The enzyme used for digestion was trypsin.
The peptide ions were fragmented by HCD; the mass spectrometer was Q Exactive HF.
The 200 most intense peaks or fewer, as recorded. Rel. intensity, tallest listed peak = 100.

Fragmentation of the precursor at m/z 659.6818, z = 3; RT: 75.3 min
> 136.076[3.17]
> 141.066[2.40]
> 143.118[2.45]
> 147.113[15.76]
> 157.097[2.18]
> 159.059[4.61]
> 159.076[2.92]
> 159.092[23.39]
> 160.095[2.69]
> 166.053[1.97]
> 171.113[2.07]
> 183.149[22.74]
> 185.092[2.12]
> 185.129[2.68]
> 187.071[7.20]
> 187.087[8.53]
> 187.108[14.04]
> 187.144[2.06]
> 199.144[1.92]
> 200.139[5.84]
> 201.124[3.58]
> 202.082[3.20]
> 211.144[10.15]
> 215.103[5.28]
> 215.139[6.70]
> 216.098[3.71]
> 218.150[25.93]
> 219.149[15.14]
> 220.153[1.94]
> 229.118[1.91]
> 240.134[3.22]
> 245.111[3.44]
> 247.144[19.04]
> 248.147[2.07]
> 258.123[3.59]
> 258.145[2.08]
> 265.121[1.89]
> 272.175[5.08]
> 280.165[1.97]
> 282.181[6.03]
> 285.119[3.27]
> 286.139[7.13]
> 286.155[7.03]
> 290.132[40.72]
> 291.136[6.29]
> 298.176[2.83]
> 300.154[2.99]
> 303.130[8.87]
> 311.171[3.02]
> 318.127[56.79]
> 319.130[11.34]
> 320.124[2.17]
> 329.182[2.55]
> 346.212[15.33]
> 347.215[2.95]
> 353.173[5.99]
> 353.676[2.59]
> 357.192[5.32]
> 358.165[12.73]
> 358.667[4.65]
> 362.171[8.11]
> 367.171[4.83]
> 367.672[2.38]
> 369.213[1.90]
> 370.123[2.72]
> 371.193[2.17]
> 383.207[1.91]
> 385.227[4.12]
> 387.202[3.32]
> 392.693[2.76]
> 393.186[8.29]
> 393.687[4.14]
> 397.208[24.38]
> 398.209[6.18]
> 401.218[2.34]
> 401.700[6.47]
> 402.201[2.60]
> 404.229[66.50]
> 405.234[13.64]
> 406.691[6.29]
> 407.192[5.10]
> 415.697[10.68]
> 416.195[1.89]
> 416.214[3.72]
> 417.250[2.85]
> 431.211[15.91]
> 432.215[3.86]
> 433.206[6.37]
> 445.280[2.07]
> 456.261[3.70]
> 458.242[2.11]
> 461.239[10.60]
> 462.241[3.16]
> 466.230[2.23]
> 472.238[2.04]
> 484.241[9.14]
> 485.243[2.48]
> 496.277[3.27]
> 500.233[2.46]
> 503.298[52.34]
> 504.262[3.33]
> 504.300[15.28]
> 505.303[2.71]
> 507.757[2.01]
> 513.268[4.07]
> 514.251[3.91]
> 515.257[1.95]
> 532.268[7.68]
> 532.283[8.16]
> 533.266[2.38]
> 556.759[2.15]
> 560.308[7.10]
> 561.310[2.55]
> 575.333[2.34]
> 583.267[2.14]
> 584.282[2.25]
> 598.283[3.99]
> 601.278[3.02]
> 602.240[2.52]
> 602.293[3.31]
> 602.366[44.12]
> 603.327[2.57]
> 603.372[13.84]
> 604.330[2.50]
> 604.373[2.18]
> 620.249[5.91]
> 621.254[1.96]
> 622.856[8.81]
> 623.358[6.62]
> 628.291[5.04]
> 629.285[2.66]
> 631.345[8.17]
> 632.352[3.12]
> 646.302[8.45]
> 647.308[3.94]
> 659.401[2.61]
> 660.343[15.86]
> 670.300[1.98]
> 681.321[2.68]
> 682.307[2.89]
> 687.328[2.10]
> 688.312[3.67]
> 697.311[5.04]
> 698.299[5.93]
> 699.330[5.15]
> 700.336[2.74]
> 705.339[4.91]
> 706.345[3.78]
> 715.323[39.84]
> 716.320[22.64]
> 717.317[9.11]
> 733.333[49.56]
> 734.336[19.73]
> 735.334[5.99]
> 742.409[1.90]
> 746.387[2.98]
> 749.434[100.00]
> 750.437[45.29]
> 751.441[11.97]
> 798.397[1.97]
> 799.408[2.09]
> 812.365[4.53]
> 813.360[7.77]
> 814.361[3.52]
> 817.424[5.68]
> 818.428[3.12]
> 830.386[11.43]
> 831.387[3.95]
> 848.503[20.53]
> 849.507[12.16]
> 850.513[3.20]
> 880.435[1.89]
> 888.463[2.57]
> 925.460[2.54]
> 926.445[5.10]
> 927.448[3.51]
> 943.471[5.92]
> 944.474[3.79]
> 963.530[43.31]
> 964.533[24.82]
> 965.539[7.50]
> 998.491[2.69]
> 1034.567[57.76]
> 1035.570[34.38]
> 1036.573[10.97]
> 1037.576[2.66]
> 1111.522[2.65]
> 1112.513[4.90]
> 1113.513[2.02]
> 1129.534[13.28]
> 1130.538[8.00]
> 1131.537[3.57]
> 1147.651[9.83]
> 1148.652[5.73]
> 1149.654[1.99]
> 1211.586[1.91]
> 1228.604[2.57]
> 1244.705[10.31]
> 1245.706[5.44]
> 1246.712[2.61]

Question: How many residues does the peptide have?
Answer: 17 residues in total.

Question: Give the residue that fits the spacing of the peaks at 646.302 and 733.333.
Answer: That is a gap of 87.031, so it matches serine (S) (residue mass 87.032).

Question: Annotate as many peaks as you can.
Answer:
147.113,y_1
157.097,int. SP-28
159.076,int. AD-28
159.092,imm. W
160.095,imm. W 13C
183.149,int. PI-28
185.092,int. SP
185.129,int. IA
187.071,int. AD
187.108,int. DV-28
187.144,int. IT-28
199.144,int. VV
200.139,y_2-18
201.124,y_2-17
202.082,int. NS
211.144,int. PI
215.103,int. DV
215.139,int. IT
216.098,int. TN
218.150,y_2
219.149,int. VF-28
220.153,int. VF-28 13C
247.144,int. VF
248.147,int. VF 13C
258.123,int. WA
280.165,int. SPI-18
282.181,int. PIA
285.119,int. TNS-18
286.139,int. ADV
286.155,int. VW
290.132,a_2
291.136,a_2 13C
298.176,int. SPI
300.154,int. IAD
303.130,int. TNS
311.171,int. ITN-18
318.127,b_2
319.130,b_2 13C
329.182,int. ITN
346.212,int. VFV
347.215,int. VFV 13C
357.192,int. VWA
362.171,int. DVF
369.213,int. SPIA
383.207,int. WIT-18
387.202,y_3-17
397.208,int. PIAD
398.209,int. PIAD 13C
401.218,int. WIT
404.229,y_3
405.234,y_3 13C
416.214,int. ITNS
431.211,b_3
432.215,b_3 13C
433.206,int. ADVF
445.280,int. VFVV
456.261,int. VVWA
461.239,int. DVFV
462.241,int. DVFV 13C
496.277,int. PIADV
503.298,y_4
504.300,y_4 13C
505.303,y_4 13C2
514.251,b_4-18
515.257,int. WITN
602.366,y_5
603.372,y_5 13C
604.373,y_5 13C2
622.856,y_11^2
623.358,y_11^2 13C
628.291,b_5-18
646.302,b_5
647.308,b_5 13C
705.339,a_6
706.345,a_6 13C
715.323,b_6-18
733.333,b_6
734.336,b_6 13C
735.334,b_6 13C2
749.434,y_6
750.437,y_6 13C
751.441,y_6 13C2
813.360,b_7-17
814.361,b_7-17 13C
830.386,b_7
831.387,b_7 13C
848.503,y_7
849.507,y_7 13C
850.513,y_7 13C2
925.460,b_8-18
926.445,b_8-17
927.448,b_8-17 13C
943.471,b_8
944.474,b_8 13C
963.530,y_8
964.533,y_8 13C
965.539,y_8 13C2
1034.567,y_9
1035.570,y_9 13C
1036.573,y_9 13C2
1037.576,y_9 13C3
1111.522,b_10-18
1112.513,b_10-17
1113.513,b_10-17 13C
1129.534,b_10
1130.538,b_10 13C
1131.537,b_10 13C2
1147.651,y_10
1148.652,y_10 13C
1149.654,y_10 13C2
1211.586,b_11-17
1228.604,b_11
1244.705,y_11
1245.706,y_11 13C
1246.712,y_11 13C2

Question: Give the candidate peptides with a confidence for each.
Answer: MWITNSPIADVFVVWAK
Chance of being right: 0.99